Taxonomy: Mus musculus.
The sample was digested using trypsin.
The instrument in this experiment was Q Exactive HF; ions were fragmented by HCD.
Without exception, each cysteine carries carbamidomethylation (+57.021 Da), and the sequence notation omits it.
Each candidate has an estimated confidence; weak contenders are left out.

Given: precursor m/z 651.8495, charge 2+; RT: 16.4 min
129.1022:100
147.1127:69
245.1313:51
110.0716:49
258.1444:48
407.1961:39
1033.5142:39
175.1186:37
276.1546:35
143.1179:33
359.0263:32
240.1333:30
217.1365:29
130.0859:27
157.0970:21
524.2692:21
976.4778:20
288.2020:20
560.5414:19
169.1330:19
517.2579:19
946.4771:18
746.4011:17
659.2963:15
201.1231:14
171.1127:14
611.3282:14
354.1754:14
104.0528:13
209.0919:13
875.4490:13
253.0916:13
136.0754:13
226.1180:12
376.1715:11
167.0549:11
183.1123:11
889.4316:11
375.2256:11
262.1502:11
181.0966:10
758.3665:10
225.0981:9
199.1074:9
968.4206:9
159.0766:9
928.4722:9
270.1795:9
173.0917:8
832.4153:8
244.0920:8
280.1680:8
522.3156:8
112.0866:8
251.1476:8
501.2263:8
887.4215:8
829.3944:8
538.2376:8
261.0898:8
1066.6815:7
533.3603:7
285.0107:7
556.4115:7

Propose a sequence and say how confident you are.
VGISAENKEVEK [99%]

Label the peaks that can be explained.
129.1022 (a2), 130.0859 (y1-NH3), 147.1127 (y1), 157.0970 (b2), 258.1444 (y2-H2O), 270.1795 (b3), 276.1546 (y2), 375.2256 (y3), 501.2263 (ENKE internal), 517.2579 (y9²⁺), 746.4011 (y6), 875.4490 (y7), 928.4722 (b9), 946.4771 (y8), 1033.5142 (y9)

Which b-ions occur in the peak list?
b2, b3 and b9.

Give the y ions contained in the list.
y1, y2, y3, y6, y7, y8 and y9.

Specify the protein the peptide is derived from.
PSME3-interacting protein (Psme3ip1, Q91WE2), residues 122 to 133.

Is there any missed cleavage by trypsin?
1 missed: after K8.